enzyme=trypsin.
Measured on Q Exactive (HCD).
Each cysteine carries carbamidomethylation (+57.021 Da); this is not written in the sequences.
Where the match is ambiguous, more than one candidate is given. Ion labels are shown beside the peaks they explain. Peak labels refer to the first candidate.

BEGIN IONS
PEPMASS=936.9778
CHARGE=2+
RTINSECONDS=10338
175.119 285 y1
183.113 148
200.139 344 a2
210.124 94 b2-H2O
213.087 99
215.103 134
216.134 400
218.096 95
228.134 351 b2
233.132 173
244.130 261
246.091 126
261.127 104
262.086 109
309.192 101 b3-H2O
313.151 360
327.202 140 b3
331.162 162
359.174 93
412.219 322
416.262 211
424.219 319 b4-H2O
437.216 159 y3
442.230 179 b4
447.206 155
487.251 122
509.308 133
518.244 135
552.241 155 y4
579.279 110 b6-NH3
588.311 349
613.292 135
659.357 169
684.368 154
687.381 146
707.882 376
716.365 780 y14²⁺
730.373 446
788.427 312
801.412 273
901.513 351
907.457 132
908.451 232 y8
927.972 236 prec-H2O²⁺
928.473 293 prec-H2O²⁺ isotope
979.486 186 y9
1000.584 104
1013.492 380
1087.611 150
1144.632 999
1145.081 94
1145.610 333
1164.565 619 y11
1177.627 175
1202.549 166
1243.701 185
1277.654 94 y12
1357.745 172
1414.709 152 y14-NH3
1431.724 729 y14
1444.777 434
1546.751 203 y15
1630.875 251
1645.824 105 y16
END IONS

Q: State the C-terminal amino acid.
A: Arginine, R.

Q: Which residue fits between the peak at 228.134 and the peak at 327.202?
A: The step is 99.068; valine (V) has residue mass 99.068 and matches it.

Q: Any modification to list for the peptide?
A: No, none.

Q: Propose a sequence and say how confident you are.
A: QVVDPGIGQAGSLVDFDR, very high, 99%

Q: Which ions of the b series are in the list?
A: b2, b3 and b4.